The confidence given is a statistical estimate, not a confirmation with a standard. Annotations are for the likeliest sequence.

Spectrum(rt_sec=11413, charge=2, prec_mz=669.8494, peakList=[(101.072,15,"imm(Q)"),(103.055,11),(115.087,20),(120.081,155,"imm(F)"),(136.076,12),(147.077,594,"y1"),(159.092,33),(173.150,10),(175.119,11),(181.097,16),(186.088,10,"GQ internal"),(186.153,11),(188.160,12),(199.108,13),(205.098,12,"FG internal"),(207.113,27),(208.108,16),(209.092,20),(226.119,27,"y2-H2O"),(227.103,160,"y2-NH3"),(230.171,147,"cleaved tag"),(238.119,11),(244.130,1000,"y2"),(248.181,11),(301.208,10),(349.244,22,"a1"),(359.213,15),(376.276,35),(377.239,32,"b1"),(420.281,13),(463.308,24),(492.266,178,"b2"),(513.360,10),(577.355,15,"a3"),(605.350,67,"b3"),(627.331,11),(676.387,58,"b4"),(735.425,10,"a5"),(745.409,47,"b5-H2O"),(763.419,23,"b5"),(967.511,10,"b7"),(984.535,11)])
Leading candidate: [TMT6plex]-FDIASFGQPQ (near certain, 99%)
PTMs: a TMT 6/10/11-plex tag on the N-terminus
Calculated monoisotopic mass: 1337.6819 Da
Bond coverage: 8 of 9
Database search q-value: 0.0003
Precursor neutral mass: 1337.684 Da
Residues the ladder does not order: F6-G7

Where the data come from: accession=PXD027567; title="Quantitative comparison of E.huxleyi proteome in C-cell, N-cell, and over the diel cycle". The origin of the sample is Emiliania huxleyi. Digestion protease: trypsin. Fragmentation was carried out by HCD, with Q Exactive HF as the instrument.